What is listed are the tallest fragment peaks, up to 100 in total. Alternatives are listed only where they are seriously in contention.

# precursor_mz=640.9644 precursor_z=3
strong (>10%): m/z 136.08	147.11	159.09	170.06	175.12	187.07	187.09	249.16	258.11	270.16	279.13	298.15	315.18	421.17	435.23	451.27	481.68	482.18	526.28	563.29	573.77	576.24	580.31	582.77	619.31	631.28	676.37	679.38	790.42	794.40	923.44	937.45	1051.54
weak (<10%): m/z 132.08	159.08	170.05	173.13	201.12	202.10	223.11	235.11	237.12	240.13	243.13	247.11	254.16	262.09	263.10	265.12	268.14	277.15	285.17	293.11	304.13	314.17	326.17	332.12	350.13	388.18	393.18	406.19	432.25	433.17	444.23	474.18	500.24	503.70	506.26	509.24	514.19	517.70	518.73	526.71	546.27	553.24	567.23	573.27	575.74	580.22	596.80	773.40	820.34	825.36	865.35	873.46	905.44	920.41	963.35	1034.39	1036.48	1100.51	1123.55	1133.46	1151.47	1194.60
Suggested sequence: AGEYIEASYM[+15.9949]NLQRPY
Match confidence: confident, 99%
Other candidates: none
Modifications: oxidation on M10 | Theoretical neutral mass: 1919.8724 Da | Mass error: -0.5 ppm
Interpreted peaks:
279.13,y2
435.23,y3
563.29,y4
676.37,y5
790.42,y6
937.45,y7
1100.51,y8
258.11,b3
421.17,b4
546.27,y4-NH3
773.40,y6-NH3
873.46,y7-CH4SO
1123.55,y9-CH4SO
393.18,a4
314.17,internal IEA
332.12,internal GEY-H2O
350.13,internal GEY
388.18,internal EYI-H2O
406.19,internal EYI
136.08,immonium Y

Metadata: Proteins were proteolysed with trypsin. Instrument of acquisition: Q Exactive Plus.